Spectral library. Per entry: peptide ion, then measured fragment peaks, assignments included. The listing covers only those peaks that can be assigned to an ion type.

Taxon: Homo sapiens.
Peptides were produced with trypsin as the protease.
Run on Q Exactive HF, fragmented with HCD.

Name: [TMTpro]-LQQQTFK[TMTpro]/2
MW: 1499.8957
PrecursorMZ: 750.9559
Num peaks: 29
257.124 5 internal QQ
305.215 55 cleaved tag
390.304 48 a1
418.299 100 b1
451.320 71 y1
518.363 10 a2
546.358 59 b2
598.389 41 y2
646.420 11 a3
674.416 39 b3
699.437 53 y3
742.444 14 precursor-NH3(2+)
774.483 11 a4
802.475 46 b4
809.486 6 y4-H2O
810.471 11 y4-NH3
827.496 27 y4
875.532 7 a5
885.513 10 b5-H2O
903.524 28 b5
937.539 5 y5-H2O
938.528 15 y5-NH3
955.555 22 y5
1022.594 7 a6
1032.580 7 b6-H2O
1050.592 19 b6
1065.603 5 y6-H2O
1066.590 17 y6-NH3
1083.614 24 y6
Chance of being right: 99%

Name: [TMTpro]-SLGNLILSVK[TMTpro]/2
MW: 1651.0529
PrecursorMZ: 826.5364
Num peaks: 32
285.156 5 internal LGN
305.215 31 cleaved tag
364.251 6 a1
392.247 44 b1
398.240 4 internal LGNL
451.320 100 y1
477.336 8 a2
487.320 6 b2-H2O
505.331 22 b2
550.389 33 y2
562.353 13 b3
637.421 67 y3
648.401 8 a4
676.396 56 b4
750.506 61 y4
761.487 20 a5
789.481 89 b5
817.533 7 precursor-H2O(2+)
818.026 12 precursor-NH3(2+)
863.591 23 y5
874.572 11 a6
885.537 4 b6-NH3
902.565 79 b6
976.677 11 y6
1015.649 48 b7
1084.671 16 b8-H2O
1090.721 4 y7
1102.682 20 b8
1147.738 12 y8
1183.741 18 b9-H2O
1201.751 7 b9
1260.824 5 y9
Chance of being right: 99%

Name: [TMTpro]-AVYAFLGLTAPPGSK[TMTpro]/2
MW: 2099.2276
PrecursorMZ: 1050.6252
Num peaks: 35
120.081 1 imm F
305.215 6 cleaved tag
339.167 1 internal PPGS
348.257 5 a1
376.252 22 b1
447.325 3 a2
451.321 10 y1
475.321 23 b2
538.352 4 y2
595.375 9 y3
610.390 3 a3
638.385 19 b3
681.427 2 a4
692.427 20 y4
709.421 26 b4
771.470 4 y5-H2O
789.480 100 y5
828.496 5 a5
856.490 26 b5
860.518 12 y6
941.583 2 a6
961.566 6 y7
969.575 16 b6
1026.597 16 b7
1041.617 1 precursor-H2O(2+)
1074.650 2 y8
1111.687 3 a8
1131.673 6 y9
1139.681 10 b8
1222.718 7 b9-H2O
1240.729 6 b9
1244.755 2 y10
1293.756 6 b10-H2O
1311.767 2 b10
1391.827 1 y11
Chance of being right: 99%

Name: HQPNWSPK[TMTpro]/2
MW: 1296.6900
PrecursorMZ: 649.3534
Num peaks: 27
101.072 3 imm Q
110.072 62 imm H
159.092 3 imm W
184.109 1 internal PN-CO
212.103 15 internal PN
238.130 2 a2
248.114 16 b2-H2O
249.099 56 b2-NH3
266.125 79 b2
273.135 3 internal NW-CO
301.130 1 internal NW
305.215 6 cleaved tag
388.161 1 internal NWS
398.183 5 internal PNW
451.321 15 y1
485.215 4 internal PNWS
548.374 100 y2
571.820 4 y7-H2O(2+)
617.398 4 y3-H2O
635.406 27 y3
663.299 1 b5
750.333 1 b6
821.486 8 y4
935.530 5 y5
1014.571 2 y6-H2O
1015.562 3 y6-NH3
1032.583 31 y6
Chance of being right: 99%